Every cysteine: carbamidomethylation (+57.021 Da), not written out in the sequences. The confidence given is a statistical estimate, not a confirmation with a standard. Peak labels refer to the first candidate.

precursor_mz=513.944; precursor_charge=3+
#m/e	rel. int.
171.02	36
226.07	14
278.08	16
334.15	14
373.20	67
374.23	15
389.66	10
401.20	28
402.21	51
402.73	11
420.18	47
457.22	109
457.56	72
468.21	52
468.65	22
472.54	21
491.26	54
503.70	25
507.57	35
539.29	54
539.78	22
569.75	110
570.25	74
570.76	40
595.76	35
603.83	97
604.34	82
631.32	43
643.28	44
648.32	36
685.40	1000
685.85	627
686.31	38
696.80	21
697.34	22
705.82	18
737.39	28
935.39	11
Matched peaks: 737.39 y7, 503.70 y9 2+, 539.29 y10 2+, 603.83 y11 2+, 685.40 y12 2+, 457.22 y12 3+, 171.02 b2, 334.15 b3, 402.21 b7 2+, 697.34 b13 2+
Candidate: AVYEALRGGLDFTK
Match confidence: strong
Modifications: none | Elemental formula: C70H110N18O21 | Share of listed intensity explained: 46% | Cleavages seen: 6 of 13 | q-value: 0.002 | Taxon: Acidithiobacillus caldus | Observed mass: 1538.810 Da

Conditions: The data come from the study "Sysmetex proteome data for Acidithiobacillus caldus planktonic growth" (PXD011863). Derived from Acidithiobacillus caldus. Sample details: material: planktonic cells. Digest: trypsin. MS used: LTQ Orbitrap Elite. Fragment tolerance: 0.5 m/z.